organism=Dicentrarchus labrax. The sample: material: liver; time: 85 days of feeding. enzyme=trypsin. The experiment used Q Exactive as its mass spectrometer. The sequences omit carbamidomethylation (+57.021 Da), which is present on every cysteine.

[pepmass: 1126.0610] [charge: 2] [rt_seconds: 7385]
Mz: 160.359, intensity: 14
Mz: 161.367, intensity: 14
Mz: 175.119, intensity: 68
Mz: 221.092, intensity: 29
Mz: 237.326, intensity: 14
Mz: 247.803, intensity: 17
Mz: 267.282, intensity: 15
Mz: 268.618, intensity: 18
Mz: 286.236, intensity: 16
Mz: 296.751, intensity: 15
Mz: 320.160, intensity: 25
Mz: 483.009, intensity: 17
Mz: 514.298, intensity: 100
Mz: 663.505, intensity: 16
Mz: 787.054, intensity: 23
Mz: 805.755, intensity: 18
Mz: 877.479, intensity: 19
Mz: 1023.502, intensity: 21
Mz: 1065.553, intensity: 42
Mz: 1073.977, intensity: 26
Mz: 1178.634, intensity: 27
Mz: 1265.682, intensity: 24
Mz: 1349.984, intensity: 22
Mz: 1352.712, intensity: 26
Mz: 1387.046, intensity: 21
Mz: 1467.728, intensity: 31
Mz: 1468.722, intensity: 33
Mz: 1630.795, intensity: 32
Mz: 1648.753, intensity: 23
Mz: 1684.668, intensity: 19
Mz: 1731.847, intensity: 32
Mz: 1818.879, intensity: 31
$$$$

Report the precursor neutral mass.
2250.107 Da = 2 × (m/z − 1.00728).

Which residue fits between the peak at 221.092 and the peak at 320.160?
Between the peaks lies a gap of 99.068, matching valine (V), for which the residue mass is 99.068.

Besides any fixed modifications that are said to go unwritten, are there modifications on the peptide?
The answer is no.

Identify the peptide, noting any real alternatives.
YGVLSTYDSSLSTYTVPLER - 99%

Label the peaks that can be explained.
175.119 = y1; 221.092 = b2; 320.160 = b3; 514.298 = y4; 877.479 = y7; 1065.553 = y9; 1178.634 = y10; 1265.682 = y11; 1352.712 = y12; 1467.728 = y13; 1468.722 = y13 13C; 1630.795 = y14; 1731.847 = y15; 1818.879 = y16

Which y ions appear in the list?
y1, y4, y7, y9, y10, y11, y12, y13, y14, y15 and y16.

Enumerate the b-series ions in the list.
b2 and b3.

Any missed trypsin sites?
No, none.

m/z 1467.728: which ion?
The signal at m/z 1467.728 corresponds to y13, namely the last 13 residues (DSSLSTYTVPLER), charge 1+.